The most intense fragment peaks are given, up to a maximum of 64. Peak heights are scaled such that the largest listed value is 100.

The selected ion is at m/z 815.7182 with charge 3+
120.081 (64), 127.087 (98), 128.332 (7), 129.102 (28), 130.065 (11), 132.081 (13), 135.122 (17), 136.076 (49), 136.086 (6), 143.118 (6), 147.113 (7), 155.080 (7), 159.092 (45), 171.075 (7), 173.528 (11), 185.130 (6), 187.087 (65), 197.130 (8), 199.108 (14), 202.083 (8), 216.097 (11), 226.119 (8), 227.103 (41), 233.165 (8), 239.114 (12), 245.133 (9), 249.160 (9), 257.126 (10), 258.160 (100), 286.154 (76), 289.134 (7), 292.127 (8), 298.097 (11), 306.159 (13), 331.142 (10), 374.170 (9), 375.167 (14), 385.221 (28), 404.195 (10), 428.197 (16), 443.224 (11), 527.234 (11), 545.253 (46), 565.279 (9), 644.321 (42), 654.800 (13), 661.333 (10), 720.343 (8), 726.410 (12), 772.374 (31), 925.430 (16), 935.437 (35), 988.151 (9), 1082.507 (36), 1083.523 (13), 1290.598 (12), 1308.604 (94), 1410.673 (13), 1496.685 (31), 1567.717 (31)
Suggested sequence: VWFGGSMLASTPEFYQVC[+57.0215]HTK - firm, 99%
Modifications: carbamidomethylation on C18
Formula: C112H161N27O31S2
Error: +1.4 ppm
Explained intensity: 65%
Bonds covered: 11 of 20
From protein: Actin-related protein 3 (ACTR3, P61158)
Protein positions: 377-397
Organism: Homo sapiens
Order not fixed by the main ion series: V1-W2, F3-L8, S10-T11, P12-E13, H19-T20
Fragment assignments: a2 = 258.160, y10 = 1308.604, b2 = 286.154, imm. F = 120.081, imm. Y = 136.076, y4 = 545.253, imm. W = 159.092, y5 = 644.321, int(PE) = 227.103, y8 = 1082.507, y7 = 935.437, y6 = 772.374, y13 = 1567.717, y12 = 1496.685, y3 = 385.221, y1-H2O = 129.102, int(TP) = 199.108, y10 2+ = 654.800, int(HT) = 239.114, y10-H2O = 1290.598, int(C[+57.0215]H) = 298.097, y4-H2O = 527.234, int(PEF) = 374.170, int(ML) = 245.133, int(YQ) = 292.127, int(GGS) = 202.083, y1 = 147.113, int(LA) = 185.130

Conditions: This one is from Homo sapiens. Conditions of this sample: strain: HCA2-hTert; material: primary fibroblasts; genotype: ATG5 knockout; treatment: heavy SILAC labeling (13C6 Arg, 13C6 Lys); time: 4 days of labeling; medium: SILAC MEM with 15% dialyzed FBS; setting: confluent quiescent culture. Fragmentation = HCD.